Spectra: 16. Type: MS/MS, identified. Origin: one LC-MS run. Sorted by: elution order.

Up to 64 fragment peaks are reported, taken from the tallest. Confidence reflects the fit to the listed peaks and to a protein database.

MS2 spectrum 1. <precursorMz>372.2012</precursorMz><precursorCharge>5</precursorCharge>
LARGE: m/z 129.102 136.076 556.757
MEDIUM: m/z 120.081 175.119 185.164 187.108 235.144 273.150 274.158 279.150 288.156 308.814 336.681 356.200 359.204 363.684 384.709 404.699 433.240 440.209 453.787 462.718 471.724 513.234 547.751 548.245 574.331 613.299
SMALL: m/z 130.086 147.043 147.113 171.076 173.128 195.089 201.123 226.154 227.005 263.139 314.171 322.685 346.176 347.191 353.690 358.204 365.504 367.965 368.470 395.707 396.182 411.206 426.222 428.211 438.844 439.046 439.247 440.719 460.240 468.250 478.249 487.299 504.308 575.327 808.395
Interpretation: KIHQEGDALPGHSKPSR
Confidence: almost certain
Precursor error: +2.3 ppm | From protein: Lysine-rich nucleolar protein 1 (KNOP1, Q1ED39) | Protein's organism: Homo sapiens | Residues whose order the peaks leave open: K1-G6, A8-L9, P15-S16
Peak assignments: 433.240 = y8²⁺; 175.119 = y1; 404.699 = b7²⁺; 356.200 = y6²⁺; 574.331 = y5; 384.709 = y7²⁺; 359.204 = y3; 487.299 = y4; 347.191 = b6²⁺; 808.395 = b7

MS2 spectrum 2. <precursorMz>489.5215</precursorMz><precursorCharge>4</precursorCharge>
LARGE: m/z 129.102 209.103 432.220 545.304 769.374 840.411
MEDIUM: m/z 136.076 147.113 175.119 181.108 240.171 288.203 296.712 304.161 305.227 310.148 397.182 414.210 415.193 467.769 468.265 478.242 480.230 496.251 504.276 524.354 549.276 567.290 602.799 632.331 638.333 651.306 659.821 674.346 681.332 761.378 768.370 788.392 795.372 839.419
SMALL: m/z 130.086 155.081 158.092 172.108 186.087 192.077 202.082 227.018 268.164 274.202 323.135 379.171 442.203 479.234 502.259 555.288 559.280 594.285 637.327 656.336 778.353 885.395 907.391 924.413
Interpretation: KKPGLLNSNNKEQSELR
Confidence: almost certain
Precursor error: -1.4 ppm | From protein: MYND-type zinc finger-containing chromatin reader ZMYND8 (ZMYND8, Q9ULU4) | Protein's organism: Homo sapiens | Residues whose order the peaks leave open: P3-L5, N10-K11, S14-E15
Peak assignments: 129.102 = b2²⁺; 175.119 = y1; 761.378 = y6; 288.203 = y2; 632.331 = y5; 240.171 = b2-NH3; 659.821 = y11²⁺; 504.276 = y4; 602.799 = y10²⁺; 468.265 = b9-NH3²⁺; 651.306 = y11-NH3²⁺; 524.354 = b5; 594.285 = y10-NH3²⁺; 158.092 = y1-NH3; 268.164 = internal PGL; 559.280 = y9²⁺; 502.259 = y8²⁺

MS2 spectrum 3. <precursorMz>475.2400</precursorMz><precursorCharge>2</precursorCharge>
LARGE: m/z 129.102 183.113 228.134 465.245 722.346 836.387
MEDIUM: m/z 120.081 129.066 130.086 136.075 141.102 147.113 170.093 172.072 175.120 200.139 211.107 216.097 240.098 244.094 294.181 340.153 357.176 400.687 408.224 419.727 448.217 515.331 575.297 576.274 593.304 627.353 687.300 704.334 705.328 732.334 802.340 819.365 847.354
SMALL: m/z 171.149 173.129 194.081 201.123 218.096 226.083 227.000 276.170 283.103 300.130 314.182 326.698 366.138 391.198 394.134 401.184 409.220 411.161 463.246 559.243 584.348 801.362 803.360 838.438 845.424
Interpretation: LNEQGNFK
Confidence: almost certain
Precursor error: -1.1 ppm | From protein: E3 ubiquitin-protein ligase RBBP6 (RBBP6, Q7Z6E9) | Protein's organism: Homo sapiens | Residues whose order the peaks leave open: none
Peak assignments: 836.387 = y7; 465.245 = y4; 129.102 = y1-H2O; 722.346 = y6; 228.134 = b2; 819.365 = y7-NH3; 147.113 = y1; 576.274 = y5-NH3; 211.107 = b2-NH3; 294.181 = y2; 593.304 = y5; 704.334 = y6-H2O; 120.081 = imm F; 130.086 = y1-NH3; 200.139 = a2; 408.224 = y3; 244.094 = internal NE; 357.176 = b3; 448.217 = y4-NH3; 172.072 = internal GN; 340.153 = b3-NH3; 216.097 = internal NE-CO; 226.083 = internal NE-H2O; 391.198 = y3-NH3; 276.170 = y2-H2O; 300.130 = internal QGN; 803.360 = b7

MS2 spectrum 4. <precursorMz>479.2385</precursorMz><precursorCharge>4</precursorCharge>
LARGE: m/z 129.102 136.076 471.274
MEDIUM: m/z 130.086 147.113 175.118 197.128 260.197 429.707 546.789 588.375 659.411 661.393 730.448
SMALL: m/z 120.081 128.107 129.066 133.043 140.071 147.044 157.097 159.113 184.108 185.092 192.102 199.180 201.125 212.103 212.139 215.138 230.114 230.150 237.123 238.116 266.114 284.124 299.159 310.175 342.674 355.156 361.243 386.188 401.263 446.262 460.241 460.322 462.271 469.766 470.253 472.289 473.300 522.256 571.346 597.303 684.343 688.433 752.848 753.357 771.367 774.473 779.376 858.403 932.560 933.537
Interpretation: YTKQDGEC[Carbamidomethyl]GTLSKGELK
Confidence: highly likely
Precursor error: +2.5 ppm | From protein: Filaggrin-2 (FLG2, Q5D862) | Protein's organism: Homo sapiens | Residues whose order the peaks leave open: Y1-E7, C8-T10, S12-K13, G14-E15
Peak assignments: 136.076 = imm Y; 129.102 = y1-H2O; 147.113 = y1; 260.197 = y2; 130.086 = y1-NH3; 661.393 = y6; 546.789 = y10²⁺; 133.043 = imm C(cam); 774.473 = y7; 446.262 = y4; 237.123 = a2; 752.848 = y14-NH3²⁺

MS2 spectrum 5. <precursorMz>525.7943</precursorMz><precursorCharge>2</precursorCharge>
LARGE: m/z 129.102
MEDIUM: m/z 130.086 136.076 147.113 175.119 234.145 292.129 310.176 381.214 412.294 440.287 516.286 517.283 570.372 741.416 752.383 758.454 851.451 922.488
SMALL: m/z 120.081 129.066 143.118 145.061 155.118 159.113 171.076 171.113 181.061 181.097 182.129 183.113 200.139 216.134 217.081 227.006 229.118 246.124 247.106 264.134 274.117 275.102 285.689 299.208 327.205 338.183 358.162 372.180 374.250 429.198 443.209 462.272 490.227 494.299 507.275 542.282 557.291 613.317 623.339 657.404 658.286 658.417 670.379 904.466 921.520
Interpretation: KAVEELAYK
Confidence: almost certain
Precursor error: -1.6 ppm | From protein: BUD13 homolog (BUD13, Q9BRD0) | Protein's organism: Homo sapiens | Residues whose order the peaks leave open: none
Peak assignments: 129.102 = y1-H2O; 136.076 = imm Y; 922.488 = y8; 147.113 = y1; 851.451 = y7; 310.176 = y2; 130.086 = y1-NH3; 517.283 = prec-NH3²⁺; 752.383 = y6; 741.416 = b7; 381.214 = y3; 183.113 = b2-NH3; 200.139 = b2; 494.299 = y4; 429.198 = internal AVEE; 623.339 = y5; 670.379 = b6; 372.180 = internal EEL; 299.208 = b3; 143.118 = internal AV-CO; 557.291 = b5; 358.162 = internal VEE; 229.118 = internal VE; 171.113 = internal AV; 182.129 = b2-H2O

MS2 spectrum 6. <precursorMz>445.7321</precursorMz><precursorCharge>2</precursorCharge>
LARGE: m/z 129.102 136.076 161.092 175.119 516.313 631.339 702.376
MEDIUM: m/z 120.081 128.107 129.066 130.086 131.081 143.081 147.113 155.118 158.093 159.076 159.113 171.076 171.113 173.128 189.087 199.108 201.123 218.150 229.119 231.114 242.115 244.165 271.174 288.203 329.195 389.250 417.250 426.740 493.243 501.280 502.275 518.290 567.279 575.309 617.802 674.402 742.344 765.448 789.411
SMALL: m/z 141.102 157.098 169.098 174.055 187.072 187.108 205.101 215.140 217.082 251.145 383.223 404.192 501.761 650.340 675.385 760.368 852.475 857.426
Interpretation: TSADVEIR
Confidence: almost certain
Precursor error: -1.0 ppm | From protein: Helicase SRCAP (SRCAP, Q6ZRS2) | Protein's organism: Homo sapiens | Residues whose order the peaks leave open: none
Peak assignments: 702.376 = y6; 175.119 = y1; 631.339 = y5; 161.092 = a2; 516.313 = y4; 288.203 = y2; 789.411 = y7; 189.087 = b2; 171.076 = b2-H2O; 417.250 = y3; 201.123 = internal VE-CO; 159.076 = internal SA; 229.119 = internal VE; 131.081 = internal SA-CO; 242.115 = b3-H2O; 271.174 = y2-NH3; 158.093 = y1-NH3; 187.072 = internal AD

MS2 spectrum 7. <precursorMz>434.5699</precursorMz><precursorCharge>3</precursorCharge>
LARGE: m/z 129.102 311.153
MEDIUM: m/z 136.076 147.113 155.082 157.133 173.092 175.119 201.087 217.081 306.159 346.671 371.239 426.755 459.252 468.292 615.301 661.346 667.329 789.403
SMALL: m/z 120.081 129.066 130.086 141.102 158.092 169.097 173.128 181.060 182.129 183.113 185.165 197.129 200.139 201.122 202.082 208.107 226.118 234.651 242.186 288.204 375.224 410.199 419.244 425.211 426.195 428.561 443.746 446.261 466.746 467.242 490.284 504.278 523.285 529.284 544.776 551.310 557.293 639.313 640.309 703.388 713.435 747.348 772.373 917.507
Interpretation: AEALKQGNAIMR
Confidence: almost certain
Precursor error: -3.3 ppm | From protein: Nuclear pore complex protein Nup107 (NUP107, P57740) | Protein's organism: Homo sapiens | Residues whose order the peaks leave open: A1-E2, A3-L4, G7-N8
Peak assignments: 175.119 = y1; 173.092 = a2; 789.403 = y7; 201.087 = b2; 661.346 = y6; 459.252 = y8²⁺; 306.159 = y2; 917.507 = y8; 772.373 = y7-NH3; 419.244 = y3; 158.092 = y1-NH3; 490.284 = y4; 551.310 = y10²⁺

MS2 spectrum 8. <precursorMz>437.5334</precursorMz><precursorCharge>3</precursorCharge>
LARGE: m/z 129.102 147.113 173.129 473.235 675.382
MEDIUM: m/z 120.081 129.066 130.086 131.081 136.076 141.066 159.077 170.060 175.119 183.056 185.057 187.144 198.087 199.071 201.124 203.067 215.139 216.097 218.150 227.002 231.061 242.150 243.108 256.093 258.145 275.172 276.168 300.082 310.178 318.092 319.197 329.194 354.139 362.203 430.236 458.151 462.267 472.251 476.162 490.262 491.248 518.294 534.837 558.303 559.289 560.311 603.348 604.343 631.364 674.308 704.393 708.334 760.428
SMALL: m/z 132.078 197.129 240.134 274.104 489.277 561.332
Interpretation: GTDDSMTLQSQK
Confidence: almost certain
Precursor error: -2.8 ppm | From protein: Histone deacetylase complex subunit SAP18 (SAP18, O00422) | Protein's organism: Homo sapiens | Residues whose order the peaks leave open: G1-T2, D4-S5
Peak assignments: 129.102 = y1-H2O; 147.113 = y1; 473.235 = y4-NH3; 362.203 = y3; 131.081 = a2; 490.262 = y4; 603.348 = y5; 704.393 = y6; 159.077 = b2; 130.086 = y1-NH3; 472.251 = y4-H2O; 141.066 = b2-H2O; 258.145 = y2-NH3; 318.092 = internal DDS; 275.172 = y2; 458.151 = b5-H2O; 476.162 = b5; 300.082 = internal DDS-H2O; 256.093 = b3-H2O; 274.104 = b3
Likely interfering peptide: SEHPGLSIGDTAK/3 at m/z 437.89, with 218.150 = y2; 319.197 = y3; 354.139 = b3; 491.248 = y5; 708.334 = b7

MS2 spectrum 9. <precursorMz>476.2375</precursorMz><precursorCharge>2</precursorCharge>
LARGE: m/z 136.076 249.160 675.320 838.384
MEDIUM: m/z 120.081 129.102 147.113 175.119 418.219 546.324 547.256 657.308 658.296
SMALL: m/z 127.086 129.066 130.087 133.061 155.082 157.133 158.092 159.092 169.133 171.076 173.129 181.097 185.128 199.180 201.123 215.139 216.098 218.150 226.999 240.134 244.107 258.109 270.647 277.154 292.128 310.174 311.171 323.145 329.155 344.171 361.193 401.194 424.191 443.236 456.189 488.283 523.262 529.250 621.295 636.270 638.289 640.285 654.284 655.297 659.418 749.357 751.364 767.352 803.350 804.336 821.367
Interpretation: IYQEGWR
Confidence: almost certain
Precursor error: -0.6 ppm | From protein: DNA replication complex GINS protein PSF3 (GINS3, Q9BRX5) | Protein's organism: Homo sapiens | Residues whose order the peaks leave open: G5-W6
Peak assignments: 136.076 = imm Y; 675.320 = y5; 838.384 = y6; 249.160 = a2; 547.256 = y4; 418.219 = y3; 658.296 = y5-NH3; 175.119 = y1; 657.308 = y5-H2O; 329.155 = y5-H2O²⁺; 277.154 = b2; 292.128 = internal YQ; 158.092 = y1-NH3; 159.092 = imm W; 401.194 = y3-NH3; 244.107 = internal GW; 529.250 = y4-H2O; 344.171 = y2-NH3; 258.109 = internal QE

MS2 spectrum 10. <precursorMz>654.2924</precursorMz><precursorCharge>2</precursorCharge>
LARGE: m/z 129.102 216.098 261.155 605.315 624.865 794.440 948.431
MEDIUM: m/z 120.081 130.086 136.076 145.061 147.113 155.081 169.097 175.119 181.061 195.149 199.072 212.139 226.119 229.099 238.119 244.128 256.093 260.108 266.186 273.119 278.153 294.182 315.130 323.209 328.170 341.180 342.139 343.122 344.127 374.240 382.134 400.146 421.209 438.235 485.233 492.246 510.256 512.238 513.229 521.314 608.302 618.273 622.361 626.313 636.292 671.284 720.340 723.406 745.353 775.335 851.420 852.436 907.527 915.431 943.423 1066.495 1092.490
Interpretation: SQGSPMDPMVMK
Confidence: almost certain
Precursor error: -1.3 ppm | From protein: AT-rich interactive domain-containing protein 1B (ARID1B, Q8NFD5) | Protein's organism: Homo sapiens | Residues whose order the peaks leave open: S1-Q2, P5-M6, P8-V10
Peak assignments: 129.102 = y1-H2O; 605.315 = y5; 216.098 = b2; 948.431 = y8; 147.113 = y1; 273.119 = b3; 1092.490 = y10; 344.127 = internal PMD; 256.093 = b3-NH3; 130.086 = y1-NH3; 199.072 = b2-NH3; 328.170 = internal PMV; 278.153 = y2; 671.284 = internal PMDPMV; 720.340 = y6; 343.122 = b4-NH3; 342.139 = b4-H2O

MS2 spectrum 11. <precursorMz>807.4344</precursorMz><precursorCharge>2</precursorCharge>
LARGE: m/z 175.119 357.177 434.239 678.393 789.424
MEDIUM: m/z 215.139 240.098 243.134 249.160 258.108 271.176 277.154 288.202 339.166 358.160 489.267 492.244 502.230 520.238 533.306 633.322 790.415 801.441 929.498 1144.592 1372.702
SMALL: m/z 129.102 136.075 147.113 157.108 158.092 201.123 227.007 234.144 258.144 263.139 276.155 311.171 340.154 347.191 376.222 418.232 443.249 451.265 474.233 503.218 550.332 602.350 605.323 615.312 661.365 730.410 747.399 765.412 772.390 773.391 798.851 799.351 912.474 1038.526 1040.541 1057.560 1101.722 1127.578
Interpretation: IQDLSQQAQLAAAEK
Confidence: highly likely
Precursor error: +7.6 ppm | From protein: Nascent polypeptide-associated complex subunit alpha-2 (NACA2, Q9H009) | Protein's organism: Homo sapiens | Residues whose order the peaks leave open: I1-Q2
Peak assignments: 357.177 = b3; 339.166 = b3-H2O; 1144.592 = y11; 801.441 = y8; 929.498 = y9; 1372.702 = y13; 489.267 = y5; 418.232 = y4; 1057.560 = y10; 602.350 = y6; 730.410 = y7; 347.191 = y3; 147.113 = y1; 1040.541 = y10-NH3; 129.102 = y1-H2O; 1127.578 = y11-NH3; 912.474 = y9-NH3; 276.155 = y2; 340.154 = b3-NH3; 258.144 = y2-H2O

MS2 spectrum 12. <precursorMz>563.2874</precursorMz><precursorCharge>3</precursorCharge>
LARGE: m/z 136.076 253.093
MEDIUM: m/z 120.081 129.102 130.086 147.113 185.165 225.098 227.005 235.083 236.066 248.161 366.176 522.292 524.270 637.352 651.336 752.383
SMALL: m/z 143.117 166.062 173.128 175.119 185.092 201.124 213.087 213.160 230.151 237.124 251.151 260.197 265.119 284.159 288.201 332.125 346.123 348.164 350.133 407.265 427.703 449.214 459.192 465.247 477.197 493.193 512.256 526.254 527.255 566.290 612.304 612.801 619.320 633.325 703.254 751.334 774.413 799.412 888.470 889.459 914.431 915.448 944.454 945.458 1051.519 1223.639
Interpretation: DHLVTAYNHLFETK
Confidence: almost certain
Precursor error: +2.2 ppm | From protein: Peptidyl-prolyl cis-trans isomerase FKBP3 (FKBP3, Q00688) | Protein's organism: Homo sapiens | Residues whose order the peaks leave open: D1-H2, Y7-N8, F11-E12
Peak assignments: 136.076 = imm Y; 253.093 = b2; 147.113 = y1; 129.102 = y1-H2O; 248.161 = y2; 366.176 = b3; 120.081 = imm F; 130.086 = y1-NH3; 637.352 = y5; 225.098 = a2; 185.165 = internal LV-CO; 524.270 = y4; 235.083 = b2-H2O; 619.320 = b6-H2O; 612.801 = y10²⁺ 13C; 348.164 = b3-H2O; 612.304 = y10²⁺; 774.413 = y6; 173.128 = internal VT-CO; 213.160 = internal LV; 914.431 = b8; 201.124 = internal VT; 1051.519 = y8; 251.151 = internal HL; 526.254 = b9²⁺; 566.290 = b5; 230.151 = y2-H2O; 465.247 = b4; 449.214 = b8-NH3²⁺

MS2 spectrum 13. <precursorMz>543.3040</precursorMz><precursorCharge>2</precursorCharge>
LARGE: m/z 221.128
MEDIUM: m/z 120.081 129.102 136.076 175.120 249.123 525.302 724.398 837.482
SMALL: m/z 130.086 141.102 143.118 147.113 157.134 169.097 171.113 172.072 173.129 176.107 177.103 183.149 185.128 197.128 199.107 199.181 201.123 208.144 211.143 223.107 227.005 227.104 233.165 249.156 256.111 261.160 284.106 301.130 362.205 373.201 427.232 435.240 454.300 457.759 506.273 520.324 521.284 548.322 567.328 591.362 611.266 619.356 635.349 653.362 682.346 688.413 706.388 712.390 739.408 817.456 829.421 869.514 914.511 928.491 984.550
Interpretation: TFLKSSFQK
Confidence: highly likely
Precursor error: +1.6 ppm | From protein: Lysine-specific demethylase 4C (KDM4C, Q9H3R0) | Protein's organism: Homo sapiens | Residues whose order the peaks leave open: K4-Q8
Peak assignments: 221.128 = a2; 837.482 = y7; 249.123 = b2; 724.398 = y6; 120.081 = imm F; 129.102 = y1-H2O; 147.113 = y1; 706.388 = y6-H2O; 233.165 = internal FL-CO; 130.086 = y1-NH3; 362.205 = b3; 261.160 = internal FL; 984.550 = y8

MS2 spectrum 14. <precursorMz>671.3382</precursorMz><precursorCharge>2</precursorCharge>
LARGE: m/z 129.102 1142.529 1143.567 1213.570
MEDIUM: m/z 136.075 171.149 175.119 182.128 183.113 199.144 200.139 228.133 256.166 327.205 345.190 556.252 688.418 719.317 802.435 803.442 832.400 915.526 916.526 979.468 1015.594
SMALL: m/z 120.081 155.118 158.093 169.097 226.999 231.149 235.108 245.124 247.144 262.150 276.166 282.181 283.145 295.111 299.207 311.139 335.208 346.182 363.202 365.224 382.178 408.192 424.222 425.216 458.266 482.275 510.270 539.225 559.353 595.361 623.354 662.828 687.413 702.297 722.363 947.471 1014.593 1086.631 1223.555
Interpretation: KAYFLYMYSR
Confidence: almost certain
Precursor error: +2.3 ppm | From protein: Cell division cycle protein 23 homolog (CDC23, Q9UJX2) | Protein's organism: Homo sapiens | Residues whose order the peaks leave open: none
Peak assignments: 1142.529 = y8; 1213.570 = y9; 979.468 = y7; 832.400 = y6; 719.317 = y5; 136.075 = imm Y; 175.119 = y1; 200.139 = b2; 556.252 = y4; 345.190 = b3-H2O; 183.113 = b2-NH3; 182.128 = b2-H2O; 424.222 = internal YFL; 311.139 = internal YF; 363.202 = b3; 120.081 = imm F; 283.145 = internal YF-CO; 425.216 = y3; 408.192 = y3-NH3; 510.270 = b4; 595.361 = a5; 235.108 = internal AY; 382.178 = internal AYF; 482.275 = a4; 662.828 = prec-NH3²⁺; 245.124 = y2-NH3; 262.150 = y2; 335.208 = a3; 158.093 = y1-NH3; 539.225 = y4-NH3; 623.354 = b5; 295.111 = internal YM
Likely interfering peptide: VVGAVIDQGLITR/2 at m/z 670.90, with 199.144 = b2; 256.166 = b3; 276.166 = y2; 559.353 = y5; 687.413 = y6; 802.435 = y7; 915.526 = y8; 1014.593 = y9

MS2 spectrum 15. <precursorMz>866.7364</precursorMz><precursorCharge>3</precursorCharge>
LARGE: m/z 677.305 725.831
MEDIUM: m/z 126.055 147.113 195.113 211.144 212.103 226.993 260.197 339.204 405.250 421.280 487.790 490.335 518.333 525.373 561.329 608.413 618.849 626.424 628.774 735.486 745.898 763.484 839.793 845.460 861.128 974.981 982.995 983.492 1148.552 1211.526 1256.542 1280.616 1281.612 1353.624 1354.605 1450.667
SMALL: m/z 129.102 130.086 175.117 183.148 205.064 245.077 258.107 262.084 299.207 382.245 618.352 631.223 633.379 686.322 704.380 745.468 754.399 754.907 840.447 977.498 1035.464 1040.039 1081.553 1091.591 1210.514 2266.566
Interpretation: DEEQEPPPLLPPPGTGEEAGPGGGDR
Confidence: highly likely
Precursor error: -0.3 ppm | From protein: PAX3- and PAX7-binding protein 1 (PAXBP1, Q9Y5B6) | Protein's organism: Homo sapiens | Residues whose order the peaks leave open: D1-E2, E3-E5, P6-L9, P13-E18, A19-D25
Peak assignments: 725.831 = y16²⁺; 677.305 = y15²⁺; 518.333 = internal PPPLL; 1256.542 = y14; 1450.667 = y16; 405.250 = internal PPPL; 628.774 = y14²⁺; 1353.624 = y15; 1148.552 = b10; 212.103 = internal GPG; 421.280 = internal PPLL; 175.117 = y1; 258.107 = internal EAG; 245.077 = b2; 686.322 = y8; 1035.464 = b9; 631.223 = b5

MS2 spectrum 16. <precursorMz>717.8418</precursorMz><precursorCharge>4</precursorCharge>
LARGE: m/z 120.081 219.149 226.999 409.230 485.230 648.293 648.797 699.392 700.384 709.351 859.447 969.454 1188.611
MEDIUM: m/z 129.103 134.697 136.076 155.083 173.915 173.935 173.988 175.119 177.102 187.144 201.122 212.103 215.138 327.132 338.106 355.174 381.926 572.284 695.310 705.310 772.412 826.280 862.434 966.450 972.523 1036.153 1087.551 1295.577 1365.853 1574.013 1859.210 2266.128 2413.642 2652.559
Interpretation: QNEINNPKFNFLNPNDPYHAYYR
Confidence: highly likely
Precursor error: -1.2 ppm | From protein: Splicing factor 3A subunit 1 (SF3A1, Q15459) | Protein's organism: Homo sapiens | Residues whose order the peaks leave open: Q1-I4, N5-L12, P14-D16, P17-Y18, A20-Y22
Peak assignments: 648.797 = y10²⁺ 13C; 120.081 = imm F; 969.454 = y7; 485.230 = b4; 648.293 = y10²⁺; 709.351 = y5; 1295.577 = y10; 572.284 = y4; 695.310 = b6-H2O; 705.310 = y11²⁺; 175.119 = y1; 327.132 = internal PND; 136.076 = imm Y; 355.174 = y5²⁺

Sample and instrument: The sample analysed here came from Homo sapiens. Protein digestion was performed with trypsin. MS/MS on Orbitrap Exploris 480, fragmentation by HCD.